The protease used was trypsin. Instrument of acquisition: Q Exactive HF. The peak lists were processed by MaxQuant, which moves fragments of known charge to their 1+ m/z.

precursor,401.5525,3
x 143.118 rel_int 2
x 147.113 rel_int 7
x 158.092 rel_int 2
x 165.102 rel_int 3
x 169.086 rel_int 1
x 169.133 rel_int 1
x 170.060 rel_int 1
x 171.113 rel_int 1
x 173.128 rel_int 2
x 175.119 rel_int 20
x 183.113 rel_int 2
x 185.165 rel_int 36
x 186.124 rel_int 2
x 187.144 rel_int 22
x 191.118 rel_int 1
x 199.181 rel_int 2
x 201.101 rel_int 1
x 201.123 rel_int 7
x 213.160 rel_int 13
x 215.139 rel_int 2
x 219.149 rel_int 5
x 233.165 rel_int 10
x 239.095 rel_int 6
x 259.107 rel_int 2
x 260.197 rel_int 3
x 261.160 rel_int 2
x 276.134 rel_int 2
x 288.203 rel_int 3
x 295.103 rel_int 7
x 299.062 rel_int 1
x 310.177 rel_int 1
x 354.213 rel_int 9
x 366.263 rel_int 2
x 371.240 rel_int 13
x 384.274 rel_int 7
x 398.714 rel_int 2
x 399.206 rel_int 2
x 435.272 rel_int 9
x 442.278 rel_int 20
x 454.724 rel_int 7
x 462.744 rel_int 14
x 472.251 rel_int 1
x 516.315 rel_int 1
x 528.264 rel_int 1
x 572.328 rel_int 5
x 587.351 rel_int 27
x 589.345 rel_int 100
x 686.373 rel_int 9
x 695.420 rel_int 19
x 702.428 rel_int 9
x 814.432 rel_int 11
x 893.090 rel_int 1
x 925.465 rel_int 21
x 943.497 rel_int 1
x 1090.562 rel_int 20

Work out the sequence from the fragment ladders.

With a charge of 3+, the precursor at m/z 401.5525 amounts to 1201.636 Da as a neutral molecule.

y fragments, read from the C-terminus, starting with one water and one proton (19.018):
y1 175.119: +156.101 = R
y2 288.203: +113.084 = L/I
y3 435.272: +147.069 = F
y4 572.328: +137.056 = H
y5 686.373: +114.045 = N
y6 814.432: +128.059 = Q
MH+ minus the last y ion: 388.21 = an unread stretch

Partial sequence: [388.21 Da]QNHFLR. Each L may be isoleucine.

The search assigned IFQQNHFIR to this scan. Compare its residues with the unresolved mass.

IFQ weighs 388.211, for the gap of 388.21.
Its calculated mass is 1201.636 Da, and the precursor gives 1201.636.

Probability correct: 99%
Marked peaks: 158.092 is y(1)-NH3 | 175.119 is y(1) | 233.165 is a(2) | 261.160 is b(2) | 288.203 is y(2) | 399.206 is y(6)-NH3 2+ | 435.272 is y(3) | 572.328 is y(4) | 686.373 is y(5) | 814.432 is y(6) | 925.465 is y(7)-NH3